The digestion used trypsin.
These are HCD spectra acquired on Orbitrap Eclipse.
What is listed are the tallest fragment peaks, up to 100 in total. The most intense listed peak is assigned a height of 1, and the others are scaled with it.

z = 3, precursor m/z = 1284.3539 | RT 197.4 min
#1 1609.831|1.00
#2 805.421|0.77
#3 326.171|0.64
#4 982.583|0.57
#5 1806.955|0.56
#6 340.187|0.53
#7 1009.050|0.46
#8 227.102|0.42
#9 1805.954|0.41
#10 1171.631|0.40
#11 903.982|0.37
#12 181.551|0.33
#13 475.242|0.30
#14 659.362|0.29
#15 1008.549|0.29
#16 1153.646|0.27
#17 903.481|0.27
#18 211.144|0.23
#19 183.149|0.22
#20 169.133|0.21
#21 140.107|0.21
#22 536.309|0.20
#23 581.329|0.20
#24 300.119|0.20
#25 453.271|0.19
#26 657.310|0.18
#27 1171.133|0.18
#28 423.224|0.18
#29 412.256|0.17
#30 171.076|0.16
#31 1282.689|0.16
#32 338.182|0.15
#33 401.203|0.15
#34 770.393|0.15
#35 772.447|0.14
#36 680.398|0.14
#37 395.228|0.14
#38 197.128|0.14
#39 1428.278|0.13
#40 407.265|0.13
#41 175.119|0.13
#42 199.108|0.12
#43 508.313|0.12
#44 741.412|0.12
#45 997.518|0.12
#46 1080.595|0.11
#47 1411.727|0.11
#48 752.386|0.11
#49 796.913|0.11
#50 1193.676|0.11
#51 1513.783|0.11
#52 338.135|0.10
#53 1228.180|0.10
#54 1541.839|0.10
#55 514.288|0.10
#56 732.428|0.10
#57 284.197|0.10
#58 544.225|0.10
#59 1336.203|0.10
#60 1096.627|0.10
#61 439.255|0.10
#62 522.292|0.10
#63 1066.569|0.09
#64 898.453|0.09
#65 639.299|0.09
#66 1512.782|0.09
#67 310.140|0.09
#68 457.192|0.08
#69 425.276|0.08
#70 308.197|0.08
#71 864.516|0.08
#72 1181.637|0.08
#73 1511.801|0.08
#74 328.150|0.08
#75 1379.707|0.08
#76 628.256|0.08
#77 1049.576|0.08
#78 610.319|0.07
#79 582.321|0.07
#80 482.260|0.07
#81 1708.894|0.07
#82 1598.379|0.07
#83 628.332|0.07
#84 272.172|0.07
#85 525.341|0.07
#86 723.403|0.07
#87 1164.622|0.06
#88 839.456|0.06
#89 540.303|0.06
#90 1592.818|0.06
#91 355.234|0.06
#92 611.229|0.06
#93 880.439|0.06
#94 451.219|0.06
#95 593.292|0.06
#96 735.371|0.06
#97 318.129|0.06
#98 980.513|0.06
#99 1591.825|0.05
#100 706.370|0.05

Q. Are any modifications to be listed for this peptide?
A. Yes, this peptide has propionylation on K10 and propionylation on K30.

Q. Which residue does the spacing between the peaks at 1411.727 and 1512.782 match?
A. The residue matching the gap of 101.055 is threonine (T), residue mass 101.048.

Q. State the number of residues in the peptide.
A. It has 33 residues.

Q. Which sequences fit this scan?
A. STEPELIQVK(prop)SELPLDPLPVPTEEGNPLLK(prop)HYR
Match confidence: 90%

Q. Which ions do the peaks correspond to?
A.
m/z 175.12: y1
m/z 338.18: y2
m/z 475.24: y3
m/z 659.36: y4
m/z 772.45: y5
m/z 982.58: y7
m/z 1096.63: y8
m/z 1153.65: y9
m/z 1282.69: y10
m/z 1411.73: y11
m/z 706.37: y11^2+
m/z 1512.78: y12
m/z 1609.83: y13
m/z 805.42: y13^2+
m/z 1708.89: y14
m/z 1805.95: y15
m/z 903.48: y15^2+
m/z 1008.55: y17^2+
m/z 1171.13: y20^2+
m/z 318.13: b3
m/z 544.23: b5
m/z 657.31: b6
m/z 770.39: b7
m/z 898.45: b8
m/z 997.52: b9
m/z 1181.64: b10
m/z 540.30: y8-17^2+
m/z 1591.83: y13-18
m/z 1592.82: y13-17
m/z 796.91: y13-17^2+
m/z 171.08: b2-18
m/z 300.12: b3-18
m/z 639.30: b6-18
m/z 752.39: b7-18
m/z 880.44: b8-18
m/z 1164.62: b10-17
m/z 582.32: b10-18^2+
m/z 1379.71: b12-18
m/z 169.13: int PV-28
m/z 183.15: int LP-28
m/z 197.13: int PV
m/z 199.11: int PT
m/z 211.14: int LP
m/z 227.10: int EP
m/z 284.20: int VK(prop)
m/z 308.20: int PLP
m/z 310.14: int TEP-18
m/z 326.17: int PLD
m/z 328.15: int TEP
m/z 340.19: int PEL
m/z 355.23: int LIQ
m/z 395.23: int PVPT
m/z 401.20: int K(prop)SE
m/z 407.27: int PLPV
m/z 412.26: int QVK(prop)
m/z 423.22: int PLDP
m/z 439.26: int LPLD
m/z 453.27: int PELI
m/z 457.19: int TEPE
m/z 514.29: int K(prop)SEL
m/z 525.34: int IQVK(prop)
m/z 536.31: int PLDPL
m/z 581.33: int PELIQ
m/z 628.26: int PTEEGN
m/z 680.40: int PELIQV
m/z 903.98: y15^2+ M+1
m/z 1009.05: y17^2+ M+1
m/z 1171.63: y20^2+ M+1
m/z 1513.78: y12 M+1
m/z 1806.96: y15 M+1